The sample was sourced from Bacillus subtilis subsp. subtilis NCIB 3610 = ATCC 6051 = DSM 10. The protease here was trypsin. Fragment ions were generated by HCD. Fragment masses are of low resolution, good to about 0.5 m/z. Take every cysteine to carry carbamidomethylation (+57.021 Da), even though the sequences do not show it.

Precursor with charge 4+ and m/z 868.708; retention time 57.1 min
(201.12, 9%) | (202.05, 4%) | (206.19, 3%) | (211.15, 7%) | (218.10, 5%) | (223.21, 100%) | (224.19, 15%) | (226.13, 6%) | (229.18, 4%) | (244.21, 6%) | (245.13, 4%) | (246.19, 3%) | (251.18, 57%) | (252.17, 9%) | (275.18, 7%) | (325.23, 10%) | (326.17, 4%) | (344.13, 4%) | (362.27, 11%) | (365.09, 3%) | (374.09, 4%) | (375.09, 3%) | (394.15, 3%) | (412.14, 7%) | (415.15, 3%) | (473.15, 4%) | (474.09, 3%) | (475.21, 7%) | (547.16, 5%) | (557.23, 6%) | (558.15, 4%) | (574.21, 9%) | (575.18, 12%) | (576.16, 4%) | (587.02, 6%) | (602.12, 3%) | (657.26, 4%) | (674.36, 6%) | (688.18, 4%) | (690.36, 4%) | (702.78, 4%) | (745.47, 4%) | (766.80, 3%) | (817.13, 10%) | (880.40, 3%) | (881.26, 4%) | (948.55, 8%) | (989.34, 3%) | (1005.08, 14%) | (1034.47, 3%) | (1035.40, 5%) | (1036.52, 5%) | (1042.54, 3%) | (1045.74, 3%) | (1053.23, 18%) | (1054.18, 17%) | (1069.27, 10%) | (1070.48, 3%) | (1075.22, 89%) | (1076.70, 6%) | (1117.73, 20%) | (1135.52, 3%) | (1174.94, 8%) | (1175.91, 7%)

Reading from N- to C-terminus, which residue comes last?
It is lysine (K).

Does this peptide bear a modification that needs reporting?
No modification to report.

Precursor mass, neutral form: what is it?
3470.803 Da, from (m/z − 1.00728) × 4.

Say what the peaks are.
218.10 is y2, 275.18 is y3, 362.27 is y4, 475.21 is y5, 574.21 is y6, 817.13 is y15(2+), 1053.23 is y19(2+), 1174.94 is y21(2+), 251.18 is b2, 575.18 is b5, 201.12 is y2-17, 344.13 is y4-18, 223.21 is a2, 576.16 is b5+i

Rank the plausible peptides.
HIPLNSYVSLDKPIFDEESDRTLLDVISGAK (prob. 0.99)

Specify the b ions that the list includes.
b2 and b5.

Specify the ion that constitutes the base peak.
The signal at m/z 223.21 is annotated a2: the first 2 residues (HI), charge 1+, minus CO.

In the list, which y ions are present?
y2, y3, y4, y5, y6, y15, y19 and y21.